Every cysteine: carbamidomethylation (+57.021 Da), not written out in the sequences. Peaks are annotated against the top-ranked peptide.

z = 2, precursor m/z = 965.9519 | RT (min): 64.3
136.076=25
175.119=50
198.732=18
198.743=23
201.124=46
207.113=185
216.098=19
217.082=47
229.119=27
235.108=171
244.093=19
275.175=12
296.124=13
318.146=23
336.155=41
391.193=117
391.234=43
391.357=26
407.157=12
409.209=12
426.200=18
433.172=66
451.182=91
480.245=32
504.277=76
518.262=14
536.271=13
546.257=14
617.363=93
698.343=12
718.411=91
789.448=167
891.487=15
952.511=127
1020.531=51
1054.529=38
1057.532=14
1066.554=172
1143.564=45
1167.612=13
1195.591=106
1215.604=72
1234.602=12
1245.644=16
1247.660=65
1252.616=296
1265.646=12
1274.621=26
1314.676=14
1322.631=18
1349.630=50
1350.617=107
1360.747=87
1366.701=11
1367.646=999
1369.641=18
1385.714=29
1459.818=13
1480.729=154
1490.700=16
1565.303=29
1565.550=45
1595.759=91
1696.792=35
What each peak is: 175.119 is y1 +R | 391.193 is y3 +SE | 504.277 is y4 +I | 617.363 is y5 +L | 718.411 is y6 +T | 789.448 is y7 +A | 952.511 is y8 +Y | 1066.554 is y9 +N | 1195.591 is y10 +E | 1252.616 is y11 +G | 1367.646 is y12 +N[Deamidated] | 1480.729 is y13 +I | 1595.759 is y14 +D | 1696.792 is y15 +T | 235.108 is b2 +SF | 336.155 is b3 +T | 451.182 is b4 +D | 1234.602 is y11-H2O | 1349.630 is y12-H2O | 1350.617 is y12-NH3 | 318.146 is b3-H2O | 433.172 is b4-H2O | 546.257 is b5-H2O | 207.113 is a2 | 201.124 is int IS | 216.098 is int EN-CO | 217.082 is int TD | 229.119 is int DI | 244.093 is int EN | 407.157 is int ENY | 136.076 is immonium Y
Match: SFTDIN[Deamidated]GENYATLISER - secure, 99%
Mods: deamidation on N6; Chemical formula: C83H127N21O32; Calculated mass: 1929.8956 Da; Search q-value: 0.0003; Measured neutral mass: 1929.889 Da

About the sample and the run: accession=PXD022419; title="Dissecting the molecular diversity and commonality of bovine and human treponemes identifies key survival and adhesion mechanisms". Sample details: organism: Treponema phagedenis; material: cell pellet. The proteins underwent trypsin digestion. The mass spectrometer was Q Exactive.